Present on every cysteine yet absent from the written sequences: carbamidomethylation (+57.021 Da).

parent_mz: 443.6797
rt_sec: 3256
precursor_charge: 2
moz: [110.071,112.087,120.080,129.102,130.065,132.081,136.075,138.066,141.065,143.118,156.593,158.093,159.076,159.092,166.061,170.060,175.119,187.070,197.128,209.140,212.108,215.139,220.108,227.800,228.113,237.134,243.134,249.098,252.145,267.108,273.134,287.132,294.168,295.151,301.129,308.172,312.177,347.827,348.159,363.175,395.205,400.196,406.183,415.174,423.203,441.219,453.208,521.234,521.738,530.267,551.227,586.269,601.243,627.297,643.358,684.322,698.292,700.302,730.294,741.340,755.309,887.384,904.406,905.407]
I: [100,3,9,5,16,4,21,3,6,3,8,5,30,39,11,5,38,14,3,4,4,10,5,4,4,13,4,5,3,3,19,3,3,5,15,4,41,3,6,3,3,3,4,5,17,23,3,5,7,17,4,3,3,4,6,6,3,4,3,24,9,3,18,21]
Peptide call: MGFCTDR
Probability: 90%
Mods: only the fixed ones
Elemental formula: C35H55N11O12S2
Monoisotopic mass: 885.3473 Da
Mass error: -2.8 ppm
Matched intensity: 11%
Backbone bonds with an ion: 4 of 6
From protein: Hydroxymethylglutaryl-CoA synthase, cytoplasmic (Hmgcs1, Q8JZK9)
Position in protein: 56-62
Organism: Mus musculus
Explained peaks: y1 (175.119), Imm-F (120.080), y6 (755.309), y1-NH3 (158.093), y4 (551.227), Imm-R-NH3 (112.087), y4-H2O²⁺ (267.108), y5 (698.292)
Apparently also in the isolation window: DAVHYGGWEHR/3 at m/z 442.87, with b2 (187.070), y2 (312.177), y3 (441.219), y4 (627.297), y5 (684.322), b7 (700.302), y6 (741.340), y7 (904.406)

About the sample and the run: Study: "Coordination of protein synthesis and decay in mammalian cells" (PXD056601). Sample origin: Mus musculus. The digesting enzyme was trypsin. Spectra were acquired by HCD fragmentation; the instrument was Orbitrap Exploris 480.